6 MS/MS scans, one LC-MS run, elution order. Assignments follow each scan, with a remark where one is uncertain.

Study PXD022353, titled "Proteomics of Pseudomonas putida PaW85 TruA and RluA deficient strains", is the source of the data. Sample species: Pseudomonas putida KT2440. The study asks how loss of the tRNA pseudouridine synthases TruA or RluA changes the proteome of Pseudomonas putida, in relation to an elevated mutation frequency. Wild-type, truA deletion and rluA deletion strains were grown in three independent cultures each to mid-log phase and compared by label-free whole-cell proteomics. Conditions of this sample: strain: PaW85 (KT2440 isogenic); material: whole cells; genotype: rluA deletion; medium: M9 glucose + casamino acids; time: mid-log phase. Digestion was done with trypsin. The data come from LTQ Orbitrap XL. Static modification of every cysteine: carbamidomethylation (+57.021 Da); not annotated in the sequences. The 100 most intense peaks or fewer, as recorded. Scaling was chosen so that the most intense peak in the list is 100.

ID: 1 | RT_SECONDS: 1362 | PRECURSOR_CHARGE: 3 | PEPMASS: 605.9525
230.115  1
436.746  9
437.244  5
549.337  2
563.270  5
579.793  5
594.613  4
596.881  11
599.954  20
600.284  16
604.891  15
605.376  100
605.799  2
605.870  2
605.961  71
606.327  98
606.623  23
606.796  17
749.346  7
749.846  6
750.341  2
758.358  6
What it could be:
1. AGTAGGAGDGNDRREQQR (60%)
Precursor neutral mass: 1814.836 Da
Ions assigned:
230.115  b3
436.746  y6 2+
437.244  y6 2+ isotope
563.270  y16 3+
579.793  y9 2+
599.954  p-H2O 3+
600.284  p-H2O 3+ isotope
749.346  y14-H2O 2+
749.846  y14-H2O 2+ isotope
758.358  y14 2+

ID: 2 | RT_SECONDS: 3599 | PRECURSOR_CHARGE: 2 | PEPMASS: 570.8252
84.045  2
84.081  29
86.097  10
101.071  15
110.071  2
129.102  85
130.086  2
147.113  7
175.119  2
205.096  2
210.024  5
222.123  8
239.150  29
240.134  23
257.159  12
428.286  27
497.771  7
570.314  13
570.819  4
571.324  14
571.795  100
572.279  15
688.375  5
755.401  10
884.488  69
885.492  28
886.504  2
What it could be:
1. KQPVMEPLAK (90%)
Monoisotopic mass: 1139.6373 Da | Mass error: -1.2 ppm | Matched intensity: 66% | Precursor neutral mass: 1139.636 Da
Ions assigned:
84.045  immonium E-H2O
84.081  immonium K-NH3
86.097  immonium L/I
101.071  immonium Q
129.102  y1-H2O
130.086  y1-NH3
147.113  y1
239.150  b2-H2O
240.134  b2-NH3
257.159  b2
428.286  y4
497.771  b9 2+
688.375  y6
884.488  y8
885.492  y8 isotope

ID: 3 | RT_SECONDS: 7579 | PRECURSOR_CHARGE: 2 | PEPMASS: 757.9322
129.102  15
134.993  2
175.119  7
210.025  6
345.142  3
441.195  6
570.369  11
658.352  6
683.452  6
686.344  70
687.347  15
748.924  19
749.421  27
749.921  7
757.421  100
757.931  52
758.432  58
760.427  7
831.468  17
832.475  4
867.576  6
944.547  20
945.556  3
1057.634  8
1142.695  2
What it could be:
1. QSELLLASQELKR (98%)
Monoisotopic mass: 1513.8464 Da | Mass error: +2.3 ppm | Matched intensity: 50% | Precursor neutral mass: 1513.850 Da
Ions assigned:
175.119  y1
345.142  b3
441.195  b4-NH3
748.924  p-H2O 2+
749.421  p-NH3 2+
749.921  p-NH3 2+ isotope
757.931  p 2+
758.432  p 2+ isotope
760.427  y6
831.468  y7
832.475  y7 isotope
944.547  y8
945.556  y8 isotope
1057.634  y9

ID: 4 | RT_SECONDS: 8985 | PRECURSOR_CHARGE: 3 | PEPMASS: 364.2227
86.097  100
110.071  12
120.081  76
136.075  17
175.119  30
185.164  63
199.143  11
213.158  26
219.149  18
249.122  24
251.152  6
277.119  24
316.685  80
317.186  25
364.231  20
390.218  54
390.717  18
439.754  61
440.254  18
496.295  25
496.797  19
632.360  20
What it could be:
1. VLVFPFGRR (70%)
2. VIVFPFGRR (25%)
Precursor neutral mass: 1089.646 Da
Ions assigned (first sequence):
86.097  immonium L/I
120.081  immonium F
175.119  y1
185.164  a2
213.158  b2
316.685  y5 2+
317.186  y5 2+ isotope
390.218  y6 2+
390.717  y6 2+ isotope
439.754  y7 2+
440.254  y7 2+ isotope
496.295  y8 2+
496.797  y8 2+ isotope
632.360  y5

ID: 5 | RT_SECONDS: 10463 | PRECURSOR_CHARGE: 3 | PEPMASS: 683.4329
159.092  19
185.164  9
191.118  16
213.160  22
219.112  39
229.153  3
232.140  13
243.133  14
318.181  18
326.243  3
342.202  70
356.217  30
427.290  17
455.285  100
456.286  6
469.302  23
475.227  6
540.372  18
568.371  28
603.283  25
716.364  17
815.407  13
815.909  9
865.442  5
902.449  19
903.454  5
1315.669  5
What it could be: no peptide assigned
Precursor neutral mass: 2047.277 Da
Several fragments fit a peptide of similar m/z: FAVVWQGKEVWIQQDGR (3+, m/z 682.69): b2 219.112, y2 232.140, b3 318.181, y4 475.227, y5 603.283, y6 716.364, y7 902.449, y11 1315.669

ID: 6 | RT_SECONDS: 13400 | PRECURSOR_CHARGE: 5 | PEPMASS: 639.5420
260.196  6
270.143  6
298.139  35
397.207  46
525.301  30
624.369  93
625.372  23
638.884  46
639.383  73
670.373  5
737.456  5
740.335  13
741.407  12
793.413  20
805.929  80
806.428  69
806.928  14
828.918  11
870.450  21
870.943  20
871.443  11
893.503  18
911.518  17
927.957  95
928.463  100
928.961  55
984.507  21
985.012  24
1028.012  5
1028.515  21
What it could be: unassigned
Precursor neutral mass: 3192.674 Da